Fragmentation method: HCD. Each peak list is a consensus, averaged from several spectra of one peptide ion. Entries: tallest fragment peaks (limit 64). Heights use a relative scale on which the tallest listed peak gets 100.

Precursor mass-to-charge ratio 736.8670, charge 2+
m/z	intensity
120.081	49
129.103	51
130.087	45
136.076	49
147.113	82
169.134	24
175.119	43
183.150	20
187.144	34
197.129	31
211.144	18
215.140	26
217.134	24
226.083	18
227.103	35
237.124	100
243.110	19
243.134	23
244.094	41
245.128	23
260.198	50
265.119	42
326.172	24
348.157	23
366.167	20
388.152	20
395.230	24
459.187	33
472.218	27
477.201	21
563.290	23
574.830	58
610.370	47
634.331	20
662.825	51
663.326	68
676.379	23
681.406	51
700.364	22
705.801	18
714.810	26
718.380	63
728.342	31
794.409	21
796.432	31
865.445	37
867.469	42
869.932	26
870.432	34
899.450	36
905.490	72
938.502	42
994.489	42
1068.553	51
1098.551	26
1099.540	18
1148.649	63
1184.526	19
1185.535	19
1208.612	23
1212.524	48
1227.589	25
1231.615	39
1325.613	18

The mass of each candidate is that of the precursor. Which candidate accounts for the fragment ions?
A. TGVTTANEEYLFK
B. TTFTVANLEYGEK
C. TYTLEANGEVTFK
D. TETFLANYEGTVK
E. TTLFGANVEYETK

C - TYTLEANGEVTFK. Matches (b and y ions) = 1 for A, 1 for B, 8 for C, 4 for D and 1 for E.

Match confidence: near certain
Marked peaks:
147.113 y1
395.230 y3
794.409 y7
865.445 y8
994.489 y9
1208.612 y11
265.119 b2
366.167 b3
129.103 y1-H2O
130.087 y1-NH3
348.157 b3-H2O
237.124 a2
243.110 internal ANG
120.081 F immonium
136.076 Y immonium